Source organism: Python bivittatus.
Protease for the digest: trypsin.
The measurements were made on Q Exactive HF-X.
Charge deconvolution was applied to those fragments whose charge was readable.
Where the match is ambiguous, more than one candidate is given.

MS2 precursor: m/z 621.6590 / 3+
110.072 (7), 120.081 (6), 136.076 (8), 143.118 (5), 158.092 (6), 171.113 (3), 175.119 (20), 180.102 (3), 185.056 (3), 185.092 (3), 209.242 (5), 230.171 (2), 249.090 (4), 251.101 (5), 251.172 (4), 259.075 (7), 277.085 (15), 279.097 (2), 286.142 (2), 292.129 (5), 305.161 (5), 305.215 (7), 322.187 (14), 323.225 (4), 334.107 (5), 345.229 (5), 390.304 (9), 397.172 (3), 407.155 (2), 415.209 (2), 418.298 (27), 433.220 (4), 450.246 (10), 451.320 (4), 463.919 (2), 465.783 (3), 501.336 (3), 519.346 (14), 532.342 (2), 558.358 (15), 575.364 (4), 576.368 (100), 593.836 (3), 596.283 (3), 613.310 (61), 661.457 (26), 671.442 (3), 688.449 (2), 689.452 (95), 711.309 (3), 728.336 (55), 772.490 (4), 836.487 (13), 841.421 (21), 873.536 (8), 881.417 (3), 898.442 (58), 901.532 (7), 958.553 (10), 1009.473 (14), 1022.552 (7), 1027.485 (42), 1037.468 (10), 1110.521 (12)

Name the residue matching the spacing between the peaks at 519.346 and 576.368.
The observed gap, 57.022, agrees with the residue mass of glycine (G), 57.021.

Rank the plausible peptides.
[TMTpro]-ITGLM[Oxidation]EGLDYQFR
Confidence: secure
Could also be: n/a

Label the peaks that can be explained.
| m/z | ion |
|---|---|
| 120.08 | immonium F |
| 136.08 | immonium Y |
| 143.12 | int GL-CO |
| 158.09 | y1-NH3+ |
| 171.11 | int GL |
| 175.12 | y1+ |
| 249.09 | int M[Oxidation]E-CO |
| 251.10 | int DY-CO |
| 259.08 | int M[Oxidation]E-H2O |
| 277.09 | int M[Oxidation]E |
| 279.10 | int DY |
| 286.14 | int GLD |
| 292.13 | int YQ |
| 305.16 | y2-NH3+ |
| 305.22 | whole tag |
| 322.19 | y2+ |
| 334.11 | int M[Oxidation]EG |
| 390.30 | a1+ |
| 407.16 | int DYQ |
| 418.30 | b1+ |
| 433.22 | y3-NH3+ |
| 450.25 | y3+ |
| 501.34 | b2-H2O+ |
| 519.35 | b2+ |
| 558.36 | b3-H2O+ |
| 576.37 | b3+ |
| 596.28 | y4-NH3+ |
| 613.31 | y4+ |
| 661.46 | a4+ |
| 671.44 | b4-H2O+ |
| 689.45 | b4+ |
| 711.31 | y5-NH3+ |
| 728.34 | y5+ |
| 772.49 | b5-CH4SO+ |
| 836.49 | b5+ |
| 841.42 | y6+ |
| 881.42 | y7-NH3+ |
| 898.44 | y7+ |
| 901.53 | b6-CH4SO+ |
| 958.55 | b7-CH4SO+ |
| 1009.47 | y8-H2O+ |
| 1022.55 | b7+ |
| 1027.49 | y8+ |
| 1110.52 | y9-CH4SO+ |

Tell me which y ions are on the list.
y1, y2, y3, y4, y5, y6, y7 and y8.

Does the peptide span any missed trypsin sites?
None.